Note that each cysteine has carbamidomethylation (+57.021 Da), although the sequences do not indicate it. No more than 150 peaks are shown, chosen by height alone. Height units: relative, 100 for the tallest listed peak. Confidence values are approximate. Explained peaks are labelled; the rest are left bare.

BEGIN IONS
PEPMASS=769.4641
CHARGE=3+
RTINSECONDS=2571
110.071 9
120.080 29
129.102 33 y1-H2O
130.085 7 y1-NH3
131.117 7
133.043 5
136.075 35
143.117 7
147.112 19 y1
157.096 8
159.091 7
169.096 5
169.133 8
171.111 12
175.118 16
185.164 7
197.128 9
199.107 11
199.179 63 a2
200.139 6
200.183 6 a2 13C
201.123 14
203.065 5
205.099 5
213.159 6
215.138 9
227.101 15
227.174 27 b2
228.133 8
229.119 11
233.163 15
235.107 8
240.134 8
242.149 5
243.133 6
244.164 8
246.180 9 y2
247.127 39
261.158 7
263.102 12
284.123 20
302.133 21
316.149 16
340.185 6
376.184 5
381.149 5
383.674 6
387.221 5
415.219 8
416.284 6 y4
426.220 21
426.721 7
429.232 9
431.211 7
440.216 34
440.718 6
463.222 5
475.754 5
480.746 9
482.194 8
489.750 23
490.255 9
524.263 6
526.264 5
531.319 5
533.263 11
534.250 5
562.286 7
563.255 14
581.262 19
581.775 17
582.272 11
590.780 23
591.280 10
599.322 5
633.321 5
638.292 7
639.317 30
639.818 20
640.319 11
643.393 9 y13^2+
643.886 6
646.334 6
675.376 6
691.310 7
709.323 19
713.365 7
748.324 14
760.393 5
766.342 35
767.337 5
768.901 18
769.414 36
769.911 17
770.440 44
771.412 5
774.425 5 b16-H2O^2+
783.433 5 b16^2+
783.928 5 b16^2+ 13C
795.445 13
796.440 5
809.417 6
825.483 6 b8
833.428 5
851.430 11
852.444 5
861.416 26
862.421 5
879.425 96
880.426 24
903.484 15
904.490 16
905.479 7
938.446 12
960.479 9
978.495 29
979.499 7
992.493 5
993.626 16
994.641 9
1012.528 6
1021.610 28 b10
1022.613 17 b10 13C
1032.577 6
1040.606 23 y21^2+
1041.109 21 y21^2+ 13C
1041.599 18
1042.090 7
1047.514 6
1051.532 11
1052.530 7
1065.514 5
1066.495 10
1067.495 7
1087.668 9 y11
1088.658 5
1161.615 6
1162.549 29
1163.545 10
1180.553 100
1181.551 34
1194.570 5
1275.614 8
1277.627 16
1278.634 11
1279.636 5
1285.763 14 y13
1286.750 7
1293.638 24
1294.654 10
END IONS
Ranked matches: {"LIGSAQRVPVPTGSTTILVAVVK": "45%", "LIGSAQRVPVPTGSTTLLVAVVK": "45%"}
Measured neutral mass: 2305.370 Da

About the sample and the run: Recorded for this sample: organism: human gut metagenome; material: feces (ex vivo cultured gut microbiota). The proteins had been digested by trypsin. The peptide ions were fragmented by HCD; the mass spectrometer was Orbitrap Exploris 480.